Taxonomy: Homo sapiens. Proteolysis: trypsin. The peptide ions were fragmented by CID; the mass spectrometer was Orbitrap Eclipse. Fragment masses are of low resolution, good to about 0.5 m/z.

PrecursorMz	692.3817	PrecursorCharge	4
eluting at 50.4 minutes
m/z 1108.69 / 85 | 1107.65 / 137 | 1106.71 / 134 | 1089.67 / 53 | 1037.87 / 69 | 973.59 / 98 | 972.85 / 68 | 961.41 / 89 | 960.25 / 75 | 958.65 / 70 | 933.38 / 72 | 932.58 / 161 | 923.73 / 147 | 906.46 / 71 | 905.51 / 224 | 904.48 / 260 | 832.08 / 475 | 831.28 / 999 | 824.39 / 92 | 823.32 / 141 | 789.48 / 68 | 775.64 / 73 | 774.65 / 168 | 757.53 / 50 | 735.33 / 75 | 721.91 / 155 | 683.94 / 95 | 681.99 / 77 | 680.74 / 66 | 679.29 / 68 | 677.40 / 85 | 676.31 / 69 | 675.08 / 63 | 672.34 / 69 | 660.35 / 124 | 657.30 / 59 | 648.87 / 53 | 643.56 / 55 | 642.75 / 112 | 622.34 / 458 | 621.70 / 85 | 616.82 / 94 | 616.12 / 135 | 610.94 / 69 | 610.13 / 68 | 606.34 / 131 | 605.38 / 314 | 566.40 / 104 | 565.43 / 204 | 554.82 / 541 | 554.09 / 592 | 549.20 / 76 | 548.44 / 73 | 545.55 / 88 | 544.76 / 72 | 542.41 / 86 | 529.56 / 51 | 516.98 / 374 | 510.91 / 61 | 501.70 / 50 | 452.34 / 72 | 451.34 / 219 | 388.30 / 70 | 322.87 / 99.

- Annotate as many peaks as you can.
  451.34 is y1; 452.34 is y1 13C; 548.44 is y2-NH3; 554.09 is y7++; 565.43 is y2; 605.38 is b3; 606.34 is b3 13C; 660.35 is y12+++; 677.40 is y3-NH3; 774.65 is b9++; 789.48 is b5; 831.28 is b10++; 904.48 is b6; 1089.67 is y7-NH3; 1106.71 is y7

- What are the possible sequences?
  #1 (tmtpro)-DGQPSDPNK(tmtpro)LPSVEENK(tmtpro) - high, 99%